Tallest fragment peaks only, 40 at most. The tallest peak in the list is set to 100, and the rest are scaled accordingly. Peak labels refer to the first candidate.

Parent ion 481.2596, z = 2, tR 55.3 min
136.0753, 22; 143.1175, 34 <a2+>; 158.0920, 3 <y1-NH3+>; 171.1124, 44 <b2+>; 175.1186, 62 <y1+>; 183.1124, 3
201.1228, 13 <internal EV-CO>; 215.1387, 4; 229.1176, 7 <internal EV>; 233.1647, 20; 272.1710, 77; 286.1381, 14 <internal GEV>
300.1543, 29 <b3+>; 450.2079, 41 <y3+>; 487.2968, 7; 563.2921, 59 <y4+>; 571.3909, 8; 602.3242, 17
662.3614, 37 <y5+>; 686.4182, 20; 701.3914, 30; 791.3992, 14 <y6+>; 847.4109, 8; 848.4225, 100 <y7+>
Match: IGEVLGW[+31.9898]R (0.90)
Mods: dioxidation on W7 | Molecular formula: C43H68N12O13 | Calculated monoisotopic mass: 960.5029 Da | Precursor mass error: +1.8 ppm | Intensity explained: 68% | Bond coverage: 6 of 7 | Order not shown by the fragments: G6-W7

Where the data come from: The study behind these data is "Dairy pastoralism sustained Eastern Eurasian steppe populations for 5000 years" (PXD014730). Ancient dental calculus from individuals at archaeological sites in the Eastern Eurasian steppe was analysed by shotgun proteomics to detect dietary milk proteins. The aim was to date the onset of ruminant and horse dairying across about 5000 years. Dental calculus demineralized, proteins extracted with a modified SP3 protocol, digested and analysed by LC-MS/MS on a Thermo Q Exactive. Conditions of this sample: organism: Homo sapiens (ancient); material: dental calculus; extract: demineralized, SP3 protein extraction. Enzyme: trypsin. Acquired on Q Exactive.